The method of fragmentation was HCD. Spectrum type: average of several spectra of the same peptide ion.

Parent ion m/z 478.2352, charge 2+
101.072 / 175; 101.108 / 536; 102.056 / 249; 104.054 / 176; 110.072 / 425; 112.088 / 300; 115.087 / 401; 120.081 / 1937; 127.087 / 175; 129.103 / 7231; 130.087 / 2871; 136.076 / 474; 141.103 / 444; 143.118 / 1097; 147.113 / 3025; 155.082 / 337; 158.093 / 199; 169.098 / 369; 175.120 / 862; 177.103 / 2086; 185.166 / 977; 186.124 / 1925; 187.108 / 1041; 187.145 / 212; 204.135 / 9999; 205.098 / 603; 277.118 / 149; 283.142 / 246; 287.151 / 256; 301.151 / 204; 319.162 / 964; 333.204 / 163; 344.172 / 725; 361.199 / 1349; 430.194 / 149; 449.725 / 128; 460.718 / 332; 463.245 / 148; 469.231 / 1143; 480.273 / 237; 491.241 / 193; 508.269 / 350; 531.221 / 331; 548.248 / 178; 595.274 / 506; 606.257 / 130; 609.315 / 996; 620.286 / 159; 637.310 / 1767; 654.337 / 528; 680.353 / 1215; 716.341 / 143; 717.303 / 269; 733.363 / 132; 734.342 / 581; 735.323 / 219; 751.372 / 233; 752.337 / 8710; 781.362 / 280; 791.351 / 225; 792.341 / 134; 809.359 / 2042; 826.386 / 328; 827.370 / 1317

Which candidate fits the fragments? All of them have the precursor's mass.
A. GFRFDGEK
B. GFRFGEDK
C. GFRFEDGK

Option C. Match counts for b and y ions: 8 for A, 9 for B and 12 for C.

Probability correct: 99%
Annotation: 101.108 = immonium K; 102.056 = immonium E; 112.088 = immonium R-NH3; 120.081 = immonium F; 129.103 = y1-H2O; 130.087 = y1-NH3; 147.113 = y1; 177.103 = a2; 186.124 = y2-H2O; 187.108 = y2-NH3; 204.135 = y2; 205.098 = b2; 277.118 = int. FE; 301.151 = y3-H2O; 319.162 = y3; 333.204 = a3; 344.172 = b3-NH3; 361.199 = b3; 430.194 = y4-H2O; 449.725 = y7^2; 469.231 = prec-H2O^2; 480.273 = a4; 491.241 = b4-NH3; 508.269 = b4; 548.248 = int. RFED; 595.274 = y5; 609.315 = a5; 620.286 = b5-NH3; 637.310 = b5; 733.363 = y6-H2O; 751.372 = y6; 752.337 = b6; 781.362 = a7; 791.351 = b7-H2O; 792.341 = b7-H2O 13C; 809.359 = b7